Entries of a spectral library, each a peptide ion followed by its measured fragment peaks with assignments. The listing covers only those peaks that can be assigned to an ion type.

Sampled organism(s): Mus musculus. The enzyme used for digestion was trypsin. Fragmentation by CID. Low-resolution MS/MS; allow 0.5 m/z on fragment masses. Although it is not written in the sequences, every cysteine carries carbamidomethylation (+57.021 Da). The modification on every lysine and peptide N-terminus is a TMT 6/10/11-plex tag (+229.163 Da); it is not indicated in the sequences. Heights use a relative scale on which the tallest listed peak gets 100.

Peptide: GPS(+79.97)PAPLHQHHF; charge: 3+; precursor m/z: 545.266
303.05 10 "y2"
453.17 31 "b3-H3PO4"
454.29 5 "b3-H3PO4 M+1"
458.17 100 "y7 2+"
490.23 13 "b11 3+"
533.63 11 "b8 2+"
568.17 5 "y4"
621.21 16 "b5-H3PO4"
666.39 15 "b10 2+"
685.82 8 "b11-H3PO4 2+"
705.11 7 "y5"
719.15 13 "b5"
915.28 10 "y7"
P(correct): 99%